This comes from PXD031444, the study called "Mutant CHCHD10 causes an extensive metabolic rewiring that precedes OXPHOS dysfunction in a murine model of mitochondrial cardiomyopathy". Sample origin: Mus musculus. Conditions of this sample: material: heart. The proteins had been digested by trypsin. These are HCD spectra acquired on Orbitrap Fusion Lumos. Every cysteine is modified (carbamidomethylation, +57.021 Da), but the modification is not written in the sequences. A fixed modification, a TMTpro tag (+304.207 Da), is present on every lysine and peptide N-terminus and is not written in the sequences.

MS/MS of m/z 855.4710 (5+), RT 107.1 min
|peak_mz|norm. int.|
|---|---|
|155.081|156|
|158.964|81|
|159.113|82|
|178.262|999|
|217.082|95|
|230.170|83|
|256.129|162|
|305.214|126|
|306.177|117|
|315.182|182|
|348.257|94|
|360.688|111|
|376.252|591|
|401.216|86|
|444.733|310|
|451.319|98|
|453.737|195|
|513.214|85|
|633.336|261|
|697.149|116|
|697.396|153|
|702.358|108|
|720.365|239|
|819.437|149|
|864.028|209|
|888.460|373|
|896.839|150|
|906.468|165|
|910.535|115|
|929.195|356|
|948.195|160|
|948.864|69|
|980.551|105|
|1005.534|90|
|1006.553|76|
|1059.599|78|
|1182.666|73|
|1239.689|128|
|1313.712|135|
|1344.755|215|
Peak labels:
y1 +K 451.319
y2^2 +C 306.177
y5 +SVL 910.535
y9^2 864.028
y12^2 +FED 1059.599
y14^2 +FV 1182.666
y15^2 +N 1239.689
y17^2 +PI 1344.755
y17^3 896.839
y18^3 +P 929.195
y19^3 +G 948.195
y20^3 +P 980.551
b1 +A 376.252
b3 +PC 633.336
b4 +S 720.365
b5 +V 819.437
b6 +S 906.468
b7 +V 1005.534
b4-H2O 702.358
b6-H2O 888.460
a1 348.257
PG internal 155.081
DT internal 217.082
TPG internal 256.129
whole tag 305.214
What it could be:
* APCSVSVLDTPGPPINFVFEDIRKDSVLCK (0.99)
Formula: C173[13C]21H313N41[15N]6O55S2
Calculated mass: 4272.3108 Da
Source protein: Titin (Ttn, A2ASS6)
Observed mass: 4272.319 Da
Residues the ladder does not order: P2-C3, L8-T10, P14-I15, F17-V18, F19-D21, I22-D25, S26-L28